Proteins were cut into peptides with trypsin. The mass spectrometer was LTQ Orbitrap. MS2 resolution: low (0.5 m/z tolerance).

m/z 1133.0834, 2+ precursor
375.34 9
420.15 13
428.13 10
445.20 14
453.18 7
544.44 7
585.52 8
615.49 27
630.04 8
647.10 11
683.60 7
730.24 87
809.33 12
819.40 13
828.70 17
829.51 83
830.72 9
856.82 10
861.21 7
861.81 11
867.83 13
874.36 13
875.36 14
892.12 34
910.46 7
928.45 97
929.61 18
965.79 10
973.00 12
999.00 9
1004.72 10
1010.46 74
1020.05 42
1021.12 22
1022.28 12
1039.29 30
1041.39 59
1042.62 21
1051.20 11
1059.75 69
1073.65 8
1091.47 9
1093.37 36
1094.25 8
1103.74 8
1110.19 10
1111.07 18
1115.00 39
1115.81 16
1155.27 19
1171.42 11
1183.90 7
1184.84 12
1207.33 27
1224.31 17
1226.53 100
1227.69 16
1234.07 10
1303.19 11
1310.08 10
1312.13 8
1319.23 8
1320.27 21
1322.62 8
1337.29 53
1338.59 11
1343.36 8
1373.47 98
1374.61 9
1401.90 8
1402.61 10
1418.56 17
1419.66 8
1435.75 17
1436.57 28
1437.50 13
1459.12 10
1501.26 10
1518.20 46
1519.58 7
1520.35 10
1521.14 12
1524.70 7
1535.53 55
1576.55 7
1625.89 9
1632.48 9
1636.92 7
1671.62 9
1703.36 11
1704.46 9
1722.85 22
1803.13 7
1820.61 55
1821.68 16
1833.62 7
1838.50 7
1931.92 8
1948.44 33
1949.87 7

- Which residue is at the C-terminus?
  K, lysine.

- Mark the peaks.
  b4	428.13
y4	445.20
b6	630.04
y7	730.24
y8	829.51
y16²⁺	861.81
b8-H2O	874.36
b8-NH3	875.36
b8	892.12
y9	928.45
y9 iso1	929.61
y19²⁺	1020.05
b9	1039.29
y10	1041.39
b10-NH3	1093.37
b10-NH3 iso1	1094.25
b10	1110.19
y11	1155.27
b11-NH3	1207.33
b11	1224.31
y12	1226.53
y12 iso1	1227.69
b12	1337.29
y13	1373.47
y13 iso1	1374.61
b13-H2O	1418.56
b13-H2O iso1	1419.66
b13	1436.57
b13 iso1	1437.50
b14	1535.53
b15-H2O	1632.48
y16	1722.85
b17	1820.61
b17 iso1	1821.68

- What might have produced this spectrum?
  - LINSDSDFFANLVVDAVQAVK	99%

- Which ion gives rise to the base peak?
  The peak at m/z 1226.53 comes from y12, that is, the last 12 residues (ANLVVDAVQAVK), charge 1+.

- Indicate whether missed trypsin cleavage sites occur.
  There are none.

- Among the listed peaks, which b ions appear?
  b4, b6, b8, b9, b10, b11, b12, b13, b14 and b17.